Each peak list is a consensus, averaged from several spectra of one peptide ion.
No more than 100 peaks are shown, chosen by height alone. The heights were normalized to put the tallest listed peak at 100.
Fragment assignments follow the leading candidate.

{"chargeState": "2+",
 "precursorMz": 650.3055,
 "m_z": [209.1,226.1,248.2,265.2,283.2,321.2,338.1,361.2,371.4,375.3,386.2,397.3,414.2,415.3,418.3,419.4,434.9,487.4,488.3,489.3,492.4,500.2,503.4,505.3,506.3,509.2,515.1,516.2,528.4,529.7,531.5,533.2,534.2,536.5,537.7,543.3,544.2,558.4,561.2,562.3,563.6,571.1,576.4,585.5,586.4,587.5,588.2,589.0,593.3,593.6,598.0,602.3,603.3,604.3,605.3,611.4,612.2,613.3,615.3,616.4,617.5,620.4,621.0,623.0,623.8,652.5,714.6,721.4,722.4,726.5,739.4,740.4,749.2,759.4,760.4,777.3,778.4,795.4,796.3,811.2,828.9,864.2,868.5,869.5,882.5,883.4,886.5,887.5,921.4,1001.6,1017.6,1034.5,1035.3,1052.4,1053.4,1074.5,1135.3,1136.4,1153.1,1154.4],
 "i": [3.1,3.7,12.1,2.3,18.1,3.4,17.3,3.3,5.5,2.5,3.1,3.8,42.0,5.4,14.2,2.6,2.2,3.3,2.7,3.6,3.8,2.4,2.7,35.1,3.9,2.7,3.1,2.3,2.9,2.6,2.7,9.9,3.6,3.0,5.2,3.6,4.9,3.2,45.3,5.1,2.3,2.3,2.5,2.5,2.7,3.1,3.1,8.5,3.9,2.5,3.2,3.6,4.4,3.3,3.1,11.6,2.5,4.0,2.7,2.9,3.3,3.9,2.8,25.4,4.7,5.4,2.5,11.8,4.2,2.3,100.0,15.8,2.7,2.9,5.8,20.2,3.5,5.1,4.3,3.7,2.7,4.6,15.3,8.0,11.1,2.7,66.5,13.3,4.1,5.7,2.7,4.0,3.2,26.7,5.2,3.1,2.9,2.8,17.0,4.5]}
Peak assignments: 248.2 is y2 +TK | 418.3 is y4 +GL | 505.3 is y5 +S | 739.4 is y7 +SF | 886.5 is y8 +F | 1017.6 is y9 +M | 1074.5 is y10 +G | 226.1 is b2 +Q[Gln->pyro-Glu]N | 283.2 is b3 +G | 414.2 is b4 +M | 561.2 is b5 +F | 795.4 is b7 +SF | 882.5 is b8 +S | 1052.4 is b10 +GL | 721.4 is y7-H2O | 868.5 is y8-H2O | 209.1 is b2-NH3 | 265.2 is b3-H2O | 543.3 is b5-H2O | 544.2 is b5-NH3 | 777.3 is b7-H2O | 921.4 is b9-H2O | 1034.5 is b10-H2O | 386.2 is a4 | 533.2 is a5 | 415.3 is b4 M+1 | 419.4 is y4 M+1 | 506.3 is y5 M+1 | 562.3 is b5 M+1 | 740.4 is y7 M+1 | 883.4 is b8 M+1 | 887.5 is y8 M+1 | 1035.3 is b10-H2O M+1 | 1053.4 is b10 M+1
Suggested sequence: Q[Gln->pyro-Glu]NGMFSFSGLTK
Confidence: almost certain
Also possible: none found
Modifications: cyclisation to pyroglutamate on Q1
Molecular formula: C58H86N14O18S
From protein: Aspartate aminotransferase (aspC, P00509)
Location: 344-355
Species: Escherichia coli

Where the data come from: The sample analysed here came from Escherichia coli. For these spectra the fragmentation method was CID. Fragments were measured at unit resolution, so match them within 0.5 m/z.